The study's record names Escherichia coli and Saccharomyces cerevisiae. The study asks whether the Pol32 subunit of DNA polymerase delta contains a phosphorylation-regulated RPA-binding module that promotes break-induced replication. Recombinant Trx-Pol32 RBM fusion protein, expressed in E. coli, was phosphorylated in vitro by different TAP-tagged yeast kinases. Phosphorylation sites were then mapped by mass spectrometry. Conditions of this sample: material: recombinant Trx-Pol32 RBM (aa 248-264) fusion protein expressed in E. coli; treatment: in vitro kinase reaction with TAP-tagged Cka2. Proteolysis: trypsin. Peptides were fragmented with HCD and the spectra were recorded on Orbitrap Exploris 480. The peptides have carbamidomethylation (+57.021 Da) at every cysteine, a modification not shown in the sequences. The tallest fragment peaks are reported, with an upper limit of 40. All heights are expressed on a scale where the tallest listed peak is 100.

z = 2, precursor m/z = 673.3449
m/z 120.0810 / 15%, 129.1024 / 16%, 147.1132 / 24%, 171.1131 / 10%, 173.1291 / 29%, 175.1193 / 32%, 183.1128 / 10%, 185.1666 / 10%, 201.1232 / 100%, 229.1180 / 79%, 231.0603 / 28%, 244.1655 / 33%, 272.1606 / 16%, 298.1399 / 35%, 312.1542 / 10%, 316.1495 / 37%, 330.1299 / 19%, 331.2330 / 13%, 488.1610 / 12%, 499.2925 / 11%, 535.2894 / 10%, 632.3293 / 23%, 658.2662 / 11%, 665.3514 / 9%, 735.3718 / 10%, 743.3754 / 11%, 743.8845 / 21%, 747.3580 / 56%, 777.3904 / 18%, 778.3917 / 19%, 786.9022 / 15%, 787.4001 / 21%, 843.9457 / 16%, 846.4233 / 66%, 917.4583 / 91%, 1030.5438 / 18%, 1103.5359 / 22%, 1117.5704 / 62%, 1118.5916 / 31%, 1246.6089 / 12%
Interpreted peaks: 129.1024 -> y1-H2O | 147.1132 -> y1 | 171.1131 -> AV internal | 201.1232 -> a2 | 229.1180 -> b2 | 272.1606 -> SLA internal | 298.1399 -> b3-H2O | 316.1495 -> b3 | 331.2330 -> y3 | 632.3293 -> y6 | 747.3580 -> y7 | 846.4233 -> y8 | 917.4583 -> y9 | 1030.5438 -> y10 | 1117.5704 -> y11 | 1246.6089 -> y12
Peptide: VESLAVDEGDAIK (prob. 0.99)
Mods: none; Molecular formula: C57H96N14O23; Monoisotopic mass: 1344.6773 Da; Mass error: -1.5 ppm; Bonds covered: 9 of 12; Source protein: UPF0194 membrane protein YbhG (ybhG, Q8X7Y9); Stretches of unproven order: E8-D10, A11-I12